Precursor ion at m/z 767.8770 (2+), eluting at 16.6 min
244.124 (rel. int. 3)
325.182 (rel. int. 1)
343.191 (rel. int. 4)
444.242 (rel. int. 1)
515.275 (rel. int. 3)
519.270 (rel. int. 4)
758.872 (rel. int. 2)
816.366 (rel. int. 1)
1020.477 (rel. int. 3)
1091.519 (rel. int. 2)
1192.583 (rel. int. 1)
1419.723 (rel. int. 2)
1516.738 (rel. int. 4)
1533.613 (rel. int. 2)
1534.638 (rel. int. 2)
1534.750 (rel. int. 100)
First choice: DKVTAGEDSITVDGK (prob. 90%)
PTMs: none
Chemical formula: C63H107N17O27
Calculated mass: 1533.7522 Da
Mass error: -8.3 ppm
Bonds covered: 7 of 14
Neutral mass: 1533.739 Da
Order not fixed by the main ion series: G6-D8, S9-I10, T11-K15
Peak identities:
244.124 (rel. int. 3) (b2)
325.182 (rel. int. 1) (b3-H2O)
343.191 (rel. int. 4) (b3)
444.242 (rel. int. 1) (b4)
515.275 (rel. int. 3) (b5)
519.270 (rel. int. 4) (y5)
758.872 (rel. int. 2) (p-H2O(2+))
816.366 (rel. int. 1) (b8)
1020.477 (rel. int. 3) (y10)
1091.519 (rel. int. 2) (y11)
1192.583 (rel. int. 1) (y12)
1419.723 (rel. int. 2) (y14)
1516.738 (rel. int. 4) (?)
1533.613 (rel. int. 2) (?)
1534.638 (rel. int. 2) (?)
1534.750 (rel. int. 100) (p)

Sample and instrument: Proteins were digested with trypsin.